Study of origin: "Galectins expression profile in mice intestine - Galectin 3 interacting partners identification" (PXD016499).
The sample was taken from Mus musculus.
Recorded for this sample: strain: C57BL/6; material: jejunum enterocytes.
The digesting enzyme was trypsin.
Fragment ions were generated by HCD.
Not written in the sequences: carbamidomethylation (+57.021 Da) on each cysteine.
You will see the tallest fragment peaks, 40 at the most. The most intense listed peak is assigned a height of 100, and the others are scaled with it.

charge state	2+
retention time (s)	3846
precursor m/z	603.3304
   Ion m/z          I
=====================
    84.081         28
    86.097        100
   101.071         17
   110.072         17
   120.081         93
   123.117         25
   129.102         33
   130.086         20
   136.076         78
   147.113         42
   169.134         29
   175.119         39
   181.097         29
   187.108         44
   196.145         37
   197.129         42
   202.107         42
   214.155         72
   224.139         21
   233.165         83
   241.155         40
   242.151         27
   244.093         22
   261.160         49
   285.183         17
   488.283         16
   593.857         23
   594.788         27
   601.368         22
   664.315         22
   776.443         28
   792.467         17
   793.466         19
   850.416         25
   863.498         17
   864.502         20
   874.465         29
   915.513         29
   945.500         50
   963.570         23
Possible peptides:
1. LFASADIALER [99%]
Formula: C54H88N14O17
Monoisotopic mass: 1204.6452 Da
Error: +0.9 ppm
Bond coverage: 5 of 10
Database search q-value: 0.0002
Protein match: Gasdermin-E (Gsdme, Q9Z2D3)
Stretches of unproven order: L1-F2, S4-D6, A8-E10
Peak annotations: 86.10 L/I immonium, 120.08 F immonium, 233.17 a2, 945.50 y9, 261.16 b2, 175.12 y1, 874.47 y8, 601.37 y5, 488.28 y4